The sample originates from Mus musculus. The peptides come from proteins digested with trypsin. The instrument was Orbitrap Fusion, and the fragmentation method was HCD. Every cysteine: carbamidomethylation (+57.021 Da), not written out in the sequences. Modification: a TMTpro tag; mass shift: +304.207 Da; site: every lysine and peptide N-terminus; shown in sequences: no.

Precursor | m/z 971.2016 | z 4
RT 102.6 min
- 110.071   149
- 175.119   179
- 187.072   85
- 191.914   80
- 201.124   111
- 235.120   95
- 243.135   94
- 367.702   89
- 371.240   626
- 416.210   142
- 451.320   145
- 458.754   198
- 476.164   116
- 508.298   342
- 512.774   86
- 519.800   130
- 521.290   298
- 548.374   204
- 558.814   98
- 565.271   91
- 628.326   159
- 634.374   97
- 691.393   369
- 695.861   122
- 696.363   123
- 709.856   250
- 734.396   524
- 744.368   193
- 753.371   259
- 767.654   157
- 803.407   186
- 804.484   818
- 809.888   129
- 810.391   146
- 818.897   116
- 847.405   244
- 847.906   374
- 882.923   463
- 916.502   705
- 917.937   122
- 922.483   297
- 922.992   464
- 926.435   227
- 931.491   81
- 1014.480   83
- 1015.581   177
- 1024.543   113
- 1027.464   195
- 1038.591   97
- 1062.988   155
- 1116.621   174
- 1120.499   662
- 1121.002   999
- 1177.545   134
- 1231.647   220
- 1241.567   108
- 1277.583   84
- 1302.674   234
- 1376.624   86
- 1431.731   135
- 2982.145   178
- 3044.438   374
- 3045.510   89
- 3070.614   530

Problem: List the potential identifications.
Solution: TDIGLPHCGYSMGASSDADLEADTVLS(ph)PEHPVR
Certainty: very high

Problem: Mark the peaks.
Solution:
- 110.071: imm H
- 175.119: y1
- 187.072: internal-DA
- 201.124: internal-TV
- 235.120: internal-PH
- 243.135: internal-LE
- 367.702: y6++
- 371.240: y3
- 458.754: y8-H3PO4++
- 508.298: y4
- 519.800: b7++
- 521.290: b2
- 558.814: y10-H3PO4++
- 628.326: b9++
- 634.374: b3
- 691.393: b4
- 709.856: b10++
- 734.396: y6
- 744.368: b11-H2O++
- 753.371: b11++
- 804.484: b5
- 809.888: b12-H2O++
- 810.391: b12-H2O++ isotope
- 818.897: b12++
- 847.405: b13++
- 847.906: b13++ isotope
- 882.923: b14++
- 916.502: y8-H3PO4
- 926.435: b15++
- 1014.480: y8
- 1027.464: b17++
- 1038.591: b7
- 1062.988: b18++
- 1116.621: y10-H3PO4
- 1120.499: b19++
- 1121.002: b19++ isotope
- 1231.647: y11-H3PO4
- 1241.567: b21++
- 1302.674: y12-H3PO4
- 1431.731: y13-H3PO4